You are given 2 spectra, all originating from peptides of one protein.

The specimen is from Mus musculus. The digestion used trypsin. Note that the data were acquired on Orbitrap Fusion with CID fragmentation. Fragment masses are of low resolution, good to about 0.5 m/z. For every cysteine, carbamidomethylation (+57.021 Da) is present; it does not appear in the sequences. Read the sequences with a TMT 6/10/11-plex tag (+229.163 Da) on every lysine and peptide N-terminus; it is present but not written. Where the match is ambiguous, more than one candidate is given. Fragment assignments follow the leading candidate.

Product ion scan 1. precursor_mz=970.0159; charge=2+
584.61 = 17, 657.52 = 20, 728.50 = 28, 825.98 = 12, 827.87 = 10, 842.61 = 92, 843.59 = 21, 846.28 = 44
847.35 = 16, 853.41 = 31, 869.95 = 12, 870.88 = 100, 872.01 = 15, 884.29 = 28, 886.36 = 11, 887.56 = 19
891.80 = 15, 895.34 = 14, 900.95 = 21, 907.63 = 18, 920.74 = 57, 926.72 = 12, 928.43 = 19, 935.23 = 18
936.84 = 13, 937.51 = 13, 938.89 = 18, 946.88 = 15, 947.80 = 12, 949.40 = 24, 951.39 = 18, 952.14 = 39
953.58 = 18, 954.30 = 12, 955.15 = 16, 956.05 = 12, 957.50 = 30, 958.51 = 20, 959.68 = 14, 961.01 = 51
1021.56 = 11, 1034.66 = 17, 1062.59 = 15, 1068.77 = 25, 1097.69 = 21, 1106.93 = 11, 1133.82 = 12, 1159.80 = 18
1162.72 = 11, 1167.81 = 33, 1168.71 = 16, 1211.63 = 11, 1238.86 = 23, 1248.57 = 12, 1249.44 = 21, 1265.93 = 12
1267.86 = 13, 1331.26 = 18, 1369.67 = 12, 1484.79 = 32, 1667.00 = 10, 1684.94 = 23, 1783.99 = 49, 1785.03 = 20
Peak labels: 1097.69 (y10); 1211.63 (y11 +N); 657.52 (b4); 728.50 (b5 +A); 842.61 (b6 +N); 1068.77 (b8 +PE); 1167.81 (b9 +V); 1238.86 (b10 +A); 1369.67 (b11 +M); 1484.79 (b12 +D); 1684.94 (b14 +SI); 1783.99 (b15 +V); 1667.00 (b14-H2O); 961.01 (p-H2O 2+); 843.59 (b6 13C); 1168.71 (b9 13C); 1785.03 (b15 13C)
Peptide call: SLVQANPEVAMDSIVH [confident, 99%]

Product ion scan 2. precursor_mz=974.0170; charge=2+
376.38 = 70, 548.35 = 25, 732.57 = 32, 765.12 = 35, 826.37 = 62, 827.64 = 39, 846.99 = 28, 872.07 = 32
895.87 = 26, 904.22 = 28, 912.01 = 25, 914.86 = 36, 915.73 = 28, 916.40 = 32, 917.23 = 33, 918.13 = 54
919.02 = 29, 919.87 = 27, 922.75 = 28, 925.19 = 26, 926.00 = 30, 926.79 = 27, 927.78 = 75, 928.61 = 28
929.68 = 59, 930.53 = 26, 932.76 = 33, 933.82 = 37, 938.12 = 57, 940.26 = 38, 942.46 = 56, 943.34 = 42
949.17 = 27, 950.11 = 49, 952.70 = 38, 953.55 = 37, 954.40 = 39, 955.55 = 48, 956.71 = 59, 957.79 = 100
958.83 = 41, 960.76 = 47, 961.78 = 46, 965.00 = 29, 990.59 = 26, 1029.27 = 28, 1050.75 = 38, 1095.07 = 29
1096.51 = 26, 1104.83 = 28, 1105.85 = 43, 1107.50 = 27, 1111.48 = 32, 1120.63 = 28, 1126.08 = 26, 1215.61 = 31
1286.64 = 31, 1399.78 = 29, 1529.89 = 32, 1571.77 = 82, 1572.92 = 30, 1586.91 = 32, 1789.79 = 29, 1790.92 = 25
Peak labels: 376.38 (y1 +K); 548.35 (y3 +GD); 732.57 (y5 +AL); 1120.63 (y8 +AMW); 1529.89 (y12); 1586.91 (y13 +G); 827.64 (b6); 1215.61 (b9 +AMW); 1286.64 (b10 +A); 1399.78 (b11 +L); 1571.77 (b13 +GD); 965.00 (p-H2O 2+); 1572.92 (b13 13C)
Peptide call: MGPPSQAMWALGDK [confident, 99%]

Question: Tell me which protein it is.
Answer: Acetyl-CoA carboxylase 1 (Acaca, Q5SWU9).